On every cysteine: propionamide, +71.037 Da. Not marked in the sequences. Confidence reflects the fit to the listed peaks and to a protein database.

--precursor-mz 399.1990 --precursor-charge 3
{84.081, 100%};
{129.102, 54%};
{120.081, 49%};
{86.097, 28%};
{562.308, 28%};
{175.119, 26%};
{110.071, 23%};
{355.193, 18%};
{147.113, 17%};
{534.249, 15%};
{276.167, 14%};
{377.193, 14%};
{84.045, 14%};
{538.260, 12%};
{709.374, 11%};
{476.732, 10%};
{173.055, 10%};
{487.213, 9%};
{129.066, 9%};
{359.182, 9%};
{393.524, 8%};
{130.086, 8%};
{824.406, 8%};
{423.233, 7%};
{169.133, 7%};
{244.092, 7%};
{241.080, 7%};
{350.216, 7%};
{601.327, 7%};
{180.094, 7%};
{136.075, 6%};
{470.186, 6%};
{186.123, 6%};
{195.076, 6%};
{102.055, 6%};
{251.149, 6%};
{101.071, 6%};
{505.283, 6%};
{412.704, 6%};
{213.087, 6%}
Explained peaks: 175.119 -> y1 | 377.193 -> y2 | 505.283 -> y3 | 562.308 -> y4 | 709.374 -> y5 | 355.193 -> y5 2+ | 824.406 -> y6 | 412.704 -> y6 2+ | 476.732 -> y8 2+ | 534.249 -> y9 2+ | 487.213 -> b5 | 359.182 -> y2-H2O | 470.186 -> b5-NH3 | 393.524 -> prec-NH3 3+ | 244.092 -> internal-DGA | 84.081 -> imm. K-NH3 | 120.081 -> imm. F
Possible identities: {"KDGADFGKW(ox)R": "90%"}
Modified residues: oxidation on W9
Share of listed intensity explained: 55%
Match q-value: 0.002
Protein: Fructose-bisphosphate aldolase B (ALDOB, Q3T0S5)
Residues whose order the peaks leave open: G3-A4

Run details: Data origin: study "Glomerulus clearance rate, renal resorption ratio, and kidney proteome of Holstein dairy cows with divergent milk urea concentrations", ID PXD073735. The sample under study is from Bos taurus. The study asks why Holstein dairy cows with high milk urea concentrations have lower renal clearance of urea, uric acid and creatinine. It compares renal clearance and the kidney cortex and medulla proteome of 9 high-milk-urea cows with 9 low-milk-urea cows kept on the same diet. Sample details: strain: German Holstein; material: kidney cortex and medulla; medium: total mixed ration, 15% crude protein. Protease used: trypsin. The instrument used was Q Exactive HF.